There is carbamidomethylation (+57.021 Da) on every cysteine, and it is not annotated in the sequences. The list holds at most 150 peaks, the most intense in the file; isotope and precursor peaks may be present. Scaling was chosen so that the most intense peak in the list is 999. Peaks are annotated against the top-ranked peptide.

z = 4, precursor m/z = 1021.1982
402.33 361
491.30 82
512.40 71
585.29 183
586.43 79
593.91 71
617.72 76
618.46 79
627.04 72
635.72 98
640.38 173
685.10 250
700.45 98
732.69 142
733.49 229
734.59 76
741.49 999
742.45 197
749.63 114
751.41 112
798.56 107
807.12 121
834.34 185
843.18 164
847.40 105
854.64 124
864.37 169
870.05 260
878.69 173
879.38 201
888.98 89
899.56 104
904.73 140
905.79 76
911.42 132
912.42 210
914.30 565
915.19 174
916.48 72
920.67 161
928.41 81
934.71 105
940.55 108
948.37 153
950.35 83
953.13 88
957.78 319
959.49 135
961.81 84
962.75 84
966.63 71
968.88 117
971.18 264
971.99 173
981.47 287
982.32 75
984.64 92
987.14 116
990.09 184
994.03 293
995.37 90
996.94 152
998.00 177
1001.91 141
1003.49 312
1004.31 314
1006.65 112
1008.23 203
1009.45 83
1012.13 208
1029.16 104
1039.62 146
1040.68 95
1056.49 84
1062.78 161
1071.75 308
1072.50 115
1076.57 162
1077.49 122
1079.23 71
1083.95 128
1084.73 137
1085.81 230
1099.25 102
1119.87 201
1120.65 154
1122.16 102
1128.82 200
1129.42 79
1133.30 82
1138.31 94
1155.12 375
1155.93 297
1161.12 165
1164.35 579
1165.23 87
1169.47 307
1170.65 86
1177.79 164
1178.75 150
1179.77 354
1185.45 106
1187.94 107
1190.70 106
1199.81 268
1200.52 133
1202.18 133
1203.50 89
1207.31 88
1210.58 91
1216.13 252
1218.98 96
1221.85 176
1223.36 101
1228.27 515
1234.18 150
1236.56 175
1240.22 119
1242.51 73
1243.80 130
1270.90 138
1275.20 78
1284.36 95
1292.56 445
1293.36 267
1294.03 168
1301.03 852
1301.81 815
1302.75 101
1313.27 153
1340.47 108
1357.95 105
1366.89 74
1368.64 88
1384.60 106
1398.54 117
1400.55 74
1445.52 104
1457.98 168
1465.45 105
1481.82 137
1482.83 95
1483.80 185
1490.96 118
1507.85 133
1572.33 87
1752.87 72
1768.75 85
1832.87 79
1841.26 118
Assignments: y9 = 981.47, y11 = 1169.47, y13 = 1384.60, y14 = 1481.82, y14^2+ = 741.49, y21^2+ = 1128.82, y22^2+ = 1164.35, y23^2+ = 1199.81, b5 = 585.29, b8 = 940.55, b9 = 1039.62, b12 = 1368.64, b12^2+ = 685.10, b13 = 1483.80, b15^2+ = 843.18, b16^2+ = 878.69, b17^2+ = 914.30, b18^2+ = 957.78, b20^2+ = 1071.75, b21^2+ = 1122.16, b22^2+ = 1179.77, b23^2+ = 1236.56, b24^2+ = 1301.03, b28^2+ = 1507.85, b34^2+ = 1832.87, y22-H2O^2+ = 1155.12, b24-H2O^2+ or b24-NH3^2+ = 1292.56, b5 iso1 = 586.43, y9 iso1 = 982.32, b9 iso1 = 1040.68, y11 iso1 = 1170.65, y14 iso1 = 1482.83
Sequences that fit:
1. KVEVEPEEVDDVDNSAASDLTDNEPSQTSMTDSEPSSK, probability 0.99
Formula: C164H261N43O76S | Calculated mass: 4080.7601 Da | Error: +0.9 ppm | Explained intensity: 33% | Bonds covered: 19 of 37 | Measured neutral mass: 4080.764 Da | Residues whose order the peaks leave open: K1-E5, P6-E8, D10-V12, N14-S15, D19-L20, S26-Q27, M30-E34, P35-K38

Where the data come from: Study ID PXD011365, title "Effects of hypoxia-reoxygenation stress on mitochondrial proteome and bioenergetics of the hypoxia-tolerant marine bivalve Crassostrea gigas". The sample was prepared from Magallana gigas. The sample: material: gill mitochondria; extract: phosphoprotein-enriched mitochondrial proteins. Proteins were subjected to digestion with trypsin. MS2 resolution: low (0.5 m/z tolerance).